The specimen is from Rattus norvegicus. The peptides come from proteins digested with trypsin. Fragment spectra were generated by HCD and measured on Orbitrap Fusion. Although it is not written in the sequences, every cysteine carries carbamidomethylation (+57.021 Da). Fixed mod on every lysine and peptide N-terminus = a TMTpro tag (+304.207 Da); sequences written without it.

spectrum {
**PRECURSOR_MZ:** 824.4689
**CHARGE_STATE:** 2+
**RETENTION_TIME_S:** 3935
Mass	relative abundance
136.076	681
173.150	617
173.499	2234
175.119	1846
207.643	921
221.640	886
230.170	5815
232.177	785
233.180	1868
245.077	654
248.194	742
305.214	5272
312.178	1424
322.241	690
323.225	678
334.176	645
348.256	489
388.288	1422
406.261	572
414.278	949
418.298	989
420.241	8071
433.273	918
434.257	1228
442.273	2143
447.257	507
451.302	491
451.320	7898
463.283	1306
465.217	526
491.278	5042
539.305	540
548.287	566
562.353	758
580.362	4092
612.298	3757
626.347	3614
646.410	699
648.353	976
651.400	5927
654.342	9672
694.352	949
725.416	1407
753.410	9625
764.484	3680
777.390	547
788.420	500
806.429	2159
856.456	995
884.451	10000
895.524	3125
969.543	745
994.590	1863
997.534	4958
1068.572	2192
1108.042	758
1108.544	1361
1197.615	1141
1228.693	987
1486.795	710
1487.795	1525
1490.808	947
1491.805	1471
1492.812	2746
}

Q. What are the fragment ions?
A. 451.320 = y(1), 580.362 = y(2), 651.400 = y(3), 764.484 = y(4), 895.524 = y(5), 994.590 = y(6), 1228.693 = y(8), 420.241 = b(1), 491.278 = b(2), 654.342 = b(3), 753.410 = b(4), 884.451 = b(5), 997.534 = b(6), 1068.572 = b(7), 1197.615 = b(8), 562.353 = y(2)-H2O, 463.283 = a(2), 626.347 = a(3), 725.416 = a(4), 856.456 = a(5), 969.543 = a(6), 334.176 = int AYV, 465.217 = int AYVM, 136.076 = Imm-Y, 305.214 = whole tag

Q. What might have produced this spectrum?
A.
  DAYVMIAEK, very high